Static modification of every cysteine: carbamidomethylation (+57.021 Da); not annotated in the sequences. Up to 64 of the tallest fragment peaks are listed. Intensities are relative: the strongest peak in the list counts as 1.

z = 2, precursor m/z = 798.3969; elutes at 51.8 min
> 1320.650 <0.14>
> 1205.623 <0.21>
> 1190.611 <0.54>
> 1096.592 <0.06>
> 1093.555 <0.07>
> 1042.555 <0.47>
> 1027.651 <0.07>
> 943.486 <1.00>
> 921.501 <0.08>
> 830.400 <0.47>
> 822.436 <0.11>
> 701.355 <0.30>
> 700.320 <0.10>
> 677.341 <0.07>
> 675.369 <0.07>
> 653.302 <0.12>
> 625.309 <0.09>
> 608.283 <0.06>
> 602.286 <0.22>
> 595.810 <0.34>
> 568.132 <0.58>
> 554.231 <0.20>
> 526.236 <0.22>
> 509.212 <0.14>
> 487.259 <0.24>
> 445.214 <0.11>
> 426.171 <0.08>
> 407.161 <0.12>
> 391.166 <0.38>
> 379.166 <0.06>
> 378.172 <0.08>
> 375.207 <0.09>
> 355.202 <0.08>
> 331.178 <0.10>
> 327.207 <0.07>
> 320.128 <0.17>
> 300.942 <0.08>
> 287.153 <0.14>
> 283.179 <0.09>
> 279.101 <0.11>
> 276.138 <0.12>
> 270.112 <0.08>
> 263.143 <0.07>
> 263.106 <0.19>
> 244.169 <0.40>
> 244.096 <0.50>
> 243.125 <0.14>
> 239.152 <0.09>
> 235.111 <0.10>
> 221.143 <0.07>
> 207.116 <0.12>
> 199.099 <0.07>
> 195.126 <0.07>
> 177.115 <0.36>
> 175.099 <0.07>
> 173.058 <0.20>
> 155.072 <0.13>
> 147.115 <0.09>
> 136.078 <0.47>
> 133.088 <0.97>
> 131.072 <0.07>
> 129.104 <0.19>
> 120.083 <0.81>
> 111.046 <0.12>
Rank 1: AGFDYVLEVDNEPK
Estimated confidence: secure
Mods: none; Theoretical neutral mass: 1594.7515 Da; Precursor error: +17.4 ppm; Share of listed intensity explained: 57%; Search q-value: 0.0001; From protein: tRNA-binding protein (CKN69_08360, A0A7Z8CXZ6); Residues: 82-95; Protein's organism: Carnobacterium divergens; Residues whose order the peaks leave open: A1-F3, N11-E12
Fragment ions:
  120.083 imm(F)
  129.104 y1-H2O
  136.078 imm(Y)
  147.115 y1
  235.111 internal FD-CO
  244.096 internal NE
  244.169 y2
  263.106 internal FD
  263.143 internal YV
  276.138 b3
  279.101 internal DY
  320.128 internal GFD
  355.202 y3-H2O
  378.172 internal DYV
  391.166 b4
  426.171 internal FDY
  487.259 y4
  526.236 a5
  554.231 b5
  602.286 y5
  625.309 a6
  653.302 b6
  701.355 y6
  830.400 y7
  943.486 y8
  1042.555 y9
  1205.623 y10
  1320.650 y11

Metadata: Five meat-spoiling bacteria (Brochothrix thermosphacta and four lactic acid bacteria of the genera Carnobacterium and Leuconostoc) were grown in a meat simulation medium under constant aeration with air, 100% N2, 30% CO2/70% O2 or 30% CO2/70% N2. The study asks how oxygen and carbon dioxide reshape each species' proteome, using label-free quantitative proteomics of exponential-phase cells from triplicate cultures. Recorded for this sample: material: bacterial cells; medium: meat simulation medium; time: exponential growth phase. Cleavage enzyme: trypsin. Fragmentation: HCD; instrument: Q Exactive HF-X.